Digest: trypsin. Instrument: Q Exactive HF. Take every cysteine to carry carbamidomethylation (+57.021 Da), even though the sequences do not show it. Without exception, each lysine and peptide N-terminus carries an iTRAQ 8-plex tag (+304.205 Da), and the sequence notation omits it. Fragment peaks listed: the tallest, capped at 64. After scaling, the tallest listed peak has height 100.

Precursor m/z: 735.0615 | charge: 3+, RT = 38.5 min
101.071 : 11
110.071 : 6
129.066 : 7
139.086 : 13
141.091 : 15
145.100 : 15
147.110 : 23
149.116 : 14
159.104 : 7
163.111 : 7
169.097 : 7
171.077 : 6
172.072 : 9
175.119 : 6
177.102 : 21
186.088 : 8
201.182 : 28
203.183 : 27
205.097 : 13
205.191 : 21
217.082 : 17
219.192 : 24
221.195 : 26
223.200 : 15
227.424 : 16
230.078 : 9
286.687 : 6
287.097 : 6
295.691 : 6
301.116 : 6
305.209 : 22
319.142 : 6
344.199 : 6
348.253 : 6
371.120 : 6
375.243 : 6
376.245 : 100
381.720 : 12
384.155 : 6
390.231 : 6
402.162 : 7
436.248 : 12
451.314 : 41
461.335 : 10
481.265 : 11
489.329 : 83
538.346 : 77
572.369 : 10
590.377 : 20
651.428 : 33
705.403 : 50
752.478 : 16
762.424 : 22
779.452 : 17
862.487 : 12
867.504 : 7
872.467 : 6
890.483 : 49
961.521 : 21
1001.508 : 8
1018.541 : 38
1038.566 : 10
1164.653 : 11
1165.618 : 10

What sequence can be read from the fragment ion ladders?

Charge 3+ and m/z 735.0615 put the neutral mass of the precursor at 2202.163 Da.

y ions, from the C-terminus, starting at water plus a proton (19.018):
y1 451.314: +432.296 = K(+304.21)
y2 538.346: +87.032 = S
y3 651.428: +113.082 = L/I
y4 752.478: +101.050 = T
y5 867.504: +115.026 = D
y7 1038.566: +171.062 = a gap that fits G + N (order open)
Last y ion to MH+: 1164.60 = an unread stretch

b ladder, read from the N-terminal end, beginning with a proton (1.007):
b1 376.245: +375.238 = A with the terminal +304.21
b2 489.329: +113.084 = L/I
b3 590.377: +101.048 = T
b4 705.403: +115.026 = D
b5 762.424: +57.021 = G
b6 890.483: +128.059 = Q
b7 961.521: +71.038 = A
b8 1018.541: +57.020 = G
b9 1165.618: +147.077 = F

Together the steps give ALTDGQAGF<171.062>DTLSK, with each open stretch written as its mass. Mass does not tell L from I, so L stands for either.

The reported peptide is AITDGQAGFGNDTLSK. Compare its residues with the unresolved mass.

171.062: GN, 171.064 by calculation
Total: 2202.174 Da calculated, 2202.163 Da from the precursor.

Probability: 99%
Fragment ions: 101.07 is Imm-Q; 129.07 is int(AG); 172.07 is int(GN); 177.10 is int(GF-28); 186.09 is int(GQ); 205.10 is int(GF); 217.08 is int(TD); 230.08 is int(ND); 287.10 is int(GND); 305.21 is intact tag; 348.25 is a1; 376.25 is b1; 402.16 is int(TDGQ); 451.31 is y1; 461.34 is a2; 489.33 is b2; 538.35 is y2; 572.37 is b3-18; 590.38 is b3; 651.43 is y3; 705.40 is b4; 752.48 is y4; 762.42 is b5; 862.49 is a6; 867.50 is y5; 872.47 is b6-18; 890.48 is b6; 961.52 is b7; 1001.51 is b8-17; 1018.54 is b8; 1038.57 is y7; 1165.62 is b9